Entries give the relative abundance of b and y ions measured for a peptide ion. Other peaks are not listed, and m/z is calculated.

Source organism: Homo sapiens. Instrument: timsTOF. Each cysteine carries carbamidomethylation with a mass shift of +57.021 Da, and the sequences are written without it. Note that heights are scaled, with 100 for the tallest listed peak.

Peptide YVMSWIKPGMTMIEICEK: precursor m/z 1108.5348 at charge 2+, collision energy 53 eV
436.186	34	y3+
549.270	78	y4+
667.291	100	b5+
678.313	54	y5+
908.470	55	b7+
922.437	70	y7+
1154.525	98	y9+

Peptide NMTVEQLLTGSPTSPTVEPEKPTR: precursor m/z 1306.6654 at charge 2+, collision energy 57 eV
501.314	69	y4+
575.249	46	b5+
703.308	83	b6+
727.410	100	y6+
816.392	67	b7+
856.452	58	y7+
1030.524	62	b9+
1174.577	57	b11+

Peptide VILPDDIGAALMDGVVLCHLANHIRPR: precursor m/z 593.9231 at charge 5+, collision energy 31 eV
557.323	79	y9++
637.338	100	y10++
693.880	72	y11++
792.459	33	y6+
821.460	34	y14++
823.456	35	b8+
863.496	43	y7+
878.973	92	y15++
976.580	20	y8+

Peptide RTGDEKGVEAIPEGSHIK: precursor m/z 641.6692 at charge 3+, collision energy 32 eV
372.685	100	b7++
397.256	50	y3+
422.220	42	b8++
476.267	56	y9++
540.788	69	y10++
627.328	49	b12++
951.526	63	y9+
972.474	50	b9+
1043.512	31	b10+

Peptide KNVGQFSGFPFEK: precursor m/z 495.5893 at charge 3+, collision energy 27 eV
342.214	48	b3+
399.235	30	b4+
423.224	36	y3+
520.277	100	y4+
527.294	79	b5+
667.345	25	y5+
674.362	29	b6+
724.366	66	y6+
761.394	24	b7+
811.398	35	y7+
818.416	5	b8+
958.467	29	y8+
965.484	16	b9+

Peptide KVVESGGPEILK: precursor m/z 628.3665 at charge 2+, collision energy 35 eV
228.171	36	b2+
260.197	73	y2+
327.239	48	b3+
373.281	16	y3+
456.282	61	b4+
502.324	36	y4+
543.314	61	b5+
599.376	22	y5+
600.335	60	b6+
656.398	19	y6+
657.357	42	b7+
713.419	72	y7+
800.451	100	y8+
883.452	53	b9+
929.494	44	y9+
996.536	34	b10+
1028.562	44	y10+
1109.620	57	b11+
1127.631	29	y11+

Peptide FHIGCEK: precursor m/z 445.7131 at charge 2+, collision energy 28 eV
285.135	80	b2+
398.219	95	b3+
436.186	62	y3+
493.208	100	y4+
606.292	98	y5+
615.271	36	b5+
743.350	8	y6+
744.313	48	b6+

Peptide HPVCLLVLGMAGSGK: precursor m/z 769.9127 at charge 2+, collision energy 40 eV
204.134	76	y2+
235.119	93	b2+
348.188	13	y4+
419.225	92	y5+
494.218	45	b4+
550.265	62	y6+
607.287	80	y7+
607.302	27	b5+
720.371	10	y8+
720.386	20	b6+
819.439	67	y9+
819.455	34	b7+
932.523	74	y10+
932.539	48	b8+
989.560	56	b9+
1120.601	100	b10+
1191.638	10	b11+
1205.638	37	y12+
1248.659	63	b12+
1304.707	24	y13+
1401.759	46	y14+